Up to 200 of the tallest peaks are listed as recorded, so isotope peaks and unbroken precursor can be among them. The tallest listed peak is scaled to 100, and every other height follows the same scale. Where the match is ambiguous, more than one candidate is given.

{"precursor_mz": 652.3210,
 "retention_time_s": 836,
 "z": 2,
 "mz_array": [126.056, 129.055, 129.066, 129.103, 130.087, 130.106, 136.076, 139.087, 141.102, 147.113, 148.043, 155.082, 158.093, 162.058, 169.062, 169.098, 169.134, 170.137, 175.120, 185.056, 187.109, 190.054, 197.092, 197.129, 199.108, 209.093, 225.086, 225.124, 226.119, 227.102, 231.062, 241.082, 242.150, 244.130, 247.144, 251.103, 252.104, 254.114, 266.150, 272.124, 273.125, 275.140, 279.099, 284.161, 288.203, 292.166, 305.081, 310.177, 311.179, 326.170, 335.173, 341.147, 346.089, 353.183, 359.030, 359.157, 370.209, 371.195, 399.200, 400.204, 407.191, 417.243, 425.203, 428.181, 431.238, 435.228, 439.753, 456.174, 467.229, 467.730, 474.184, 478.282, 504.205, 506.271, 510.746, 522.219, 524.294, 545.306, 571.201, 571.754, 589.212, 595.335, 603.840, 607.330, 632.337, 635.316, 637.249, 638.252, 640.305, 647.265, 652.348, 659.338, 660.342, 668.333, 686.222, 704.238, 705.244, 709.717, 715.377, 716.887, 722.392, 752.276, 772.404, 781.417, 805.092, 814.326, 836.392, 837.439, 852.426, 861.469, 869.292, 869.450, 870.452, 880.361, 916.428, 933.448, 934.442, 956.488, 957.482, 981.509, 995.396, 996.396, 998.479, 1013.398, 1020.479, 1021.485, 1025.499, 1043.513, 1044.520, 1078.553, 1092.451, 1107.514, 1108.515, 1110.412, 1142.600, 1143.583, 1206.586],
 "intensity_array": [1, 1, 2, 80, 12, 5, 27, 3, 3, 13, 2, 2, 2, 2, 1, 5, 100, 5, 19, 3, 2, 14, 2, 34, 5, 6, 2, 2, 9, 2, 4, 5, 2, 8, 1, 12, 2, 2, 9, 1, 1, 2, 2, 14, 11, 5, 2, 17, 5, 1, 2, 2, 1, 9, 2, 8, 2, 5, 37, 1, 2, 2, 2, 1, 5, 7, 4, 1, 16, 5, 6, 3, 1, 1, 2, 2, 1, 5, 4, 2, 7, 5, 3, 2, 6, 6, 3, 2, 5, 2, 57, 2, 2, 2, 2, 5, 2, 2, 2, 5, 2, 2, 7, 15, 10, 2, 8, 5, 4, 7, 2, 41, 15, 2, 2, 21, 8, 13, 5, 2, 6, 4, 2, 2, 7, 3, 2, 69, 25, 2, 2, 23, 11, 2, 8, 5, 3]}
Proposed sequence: PVSSPGM[Oxidation]SQELR (99%)
Modified residues: oxidation on M7
Monoisotopic mass: 1302.6238 Da
Mass error: +2.8 ppm
Matched intensity: 46%
Protein's organism: Homo sapiens
Observed mass: 1302.627 Da
Order taken from the database: G6-M7
Peak identities: 175.120 -> y1+, 288.203 -> y2+, 417.243 -> y3+, 545.306 -> y4+, 632.337 -> y5+, 836.392 -> y7+, 933.448 -> y8+, 467.229 -> y8++, 1020.479 -> y9+, 510.746 -> y9++, 1107.514 -> y10+, 1206.586 -> y11+, 197.129 -> b2+, 284.161 -> b3+, 371.195 -> b4+, 158.093 -> y1-NH3+, 715.377 -> y6-CH4SO+, 869.450 -> y8-CH4SO+, 916.428 -> y8-NH3+, 435.228 -> y8-CH4SO++, 956.488 -> y9-CH4SO+, 1043.513 -> y10-CH4SO+, 266.150 -> b3-H2O+, 353.183 -> b4-H2O+, 169.134 -> a2+, 254.114 -> int. SSP-H2O, 272.124 -> int. SSP, 170.137 -> a2+ 13C, 467.730 -> y8++ 13C, 870.452 -> y8-CH4SO+ 13C, 1021.485 -> y9+ 13C, 1044.520 -> y10-CH4SO+ 13C, 1108.515 -> y10+ 13C

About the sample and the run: The specimen is from Homo sapiens. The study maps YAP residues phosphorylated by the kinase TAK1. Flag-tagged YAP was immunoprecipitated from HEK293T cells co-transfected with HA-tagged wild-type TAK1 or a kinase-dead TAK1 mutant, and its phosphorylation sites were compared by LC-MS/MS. Anti-Flag immunoprecipitation of YAP from transfected HEK293T cells, trypsin digestion 16 h, C18 ZipTip desalting; nano-LC (Easy nLC, 12 cm C18 1.9 µm column) on LTQ Orbitrap Elite; label-free phosphosite quantitation by extracted ion chromatograms. Sample details: strain: HEK293T; material: cells; genotype: Flag-YAP with HA-TAK1 kinase-dead overexpression; extract: anti-Flag immunoprecipitate (YAP). Protease: trypsin. How were the spectra acquired? On LTQ Orbitrap Elite, using HCD.